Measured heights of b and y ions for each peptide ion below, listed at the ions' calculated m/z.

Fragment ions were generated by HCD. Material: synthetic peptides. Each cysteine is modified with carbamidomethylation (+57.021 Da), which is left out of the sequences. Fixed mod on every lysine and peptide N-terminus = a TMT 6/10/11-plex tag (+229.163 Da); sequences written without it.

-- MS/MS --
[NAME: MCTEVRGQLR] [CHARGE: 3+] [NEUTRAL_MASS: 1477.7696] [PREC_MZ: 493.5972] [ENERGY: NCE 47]
175.119,"100" y1+;
288.203,"13" y2+;
315.196,"5" y5++;
361.211,"63" b1+;
364.730,"40" y6++;
416.262,"6" y3+;
473.283,"58" y4+;
479.775,"2" y8++;
503.754,"5" b6++;
521.241,"43" b2+;
532.265,"5" b7++;
559.790,"6" y9++;
596.294,"4" b8++;
622.289,"21" b3+;
751.332,"20" b4+;
850.400,"5" b5+

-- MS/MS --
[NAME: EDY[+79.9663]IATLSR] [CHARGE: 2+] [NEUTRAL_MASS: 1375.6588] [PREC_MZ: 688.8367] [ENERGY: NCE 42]
175.119,"100" y1+;
262.151,"40" y2+;
359.213,"34" b1+;
375.235,"20" y3+;
474.240,"88" b2+;
476.283,"19" y4+;
547.320,"19" y5+;
660.404,"17" y6+;
717.269,"69" b3+;
830.353,"48" b4+;
901.391,"32" b5+;
903.434,"25" y7+;
1002.438,"5" b6+;
1018.461,"10" y8+;
1202.554,"8" b8+

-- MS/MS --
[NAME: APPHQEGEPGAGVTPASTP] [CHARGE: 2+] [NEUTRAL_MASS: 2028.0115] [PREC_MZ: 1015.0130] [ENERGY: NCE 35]
116.071,"23" y1+;
217.118,"14" y2+;
301.207,"43" b1+;
304.150,"2" y3+;
375.187,"2" y4+;
398.260,"13" b2+;
472.240,"36" y5+;
573.288,"7" y6+;
586.799,"16" b9++;
615.309,"35" b10++;
632.372,"37" b4+;
650.828,"42" b11++;
679.339,"95" b12++;
728.873,"36" b13++;
729.378,"19" y8+;
760.430,"25" b5+;
779.397,"22" b14++;
827.923,"4" b15++;
863.442,"4" b16++;
889.473,"22" b6+;
946.494,"12" b7+;
954.489,"4" y11+;
1075.537,"100" b8+;
1172.590,"1" b9+;
1229.611,"7" b10+;
1300.648,"8" b11+;
1357.670,"12" b12+;
1456.738,"13" b13+;
1557.786,"8" b14+

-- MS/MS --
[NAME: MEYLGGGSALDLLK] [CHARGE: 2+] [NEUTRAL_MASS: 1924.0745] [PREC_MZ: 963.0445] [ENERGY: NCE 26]
361.211,"23" b1+;
376.276,"60" y1+;
489.360,"21" y2+;
490.253,"47" b2+;
602.444,"100" y3+;
653.317,"42" b3+;
717.471,"21" y4+;
766.401,"60" b4+;
823.422,"20" b5+;
830.555,"11" y5+;
880.444,"12" b6+;
901.592,"10" y6+;
937.465,"11" b7+;
988.624,"7" y7+;
1024.497,"13" b8+;
1045.646,"10" y8+;
1095.534,"11" b9+;
1102.667,"17" y9+;
1159.688,"57" y10+;
1208.618,"12" b10+;
1272.772,"22" y11+;
1323.645,"66" b11+;
1435.836,"20" y12+;
1549.813,"19" b13+;
1564.878,"11" y13+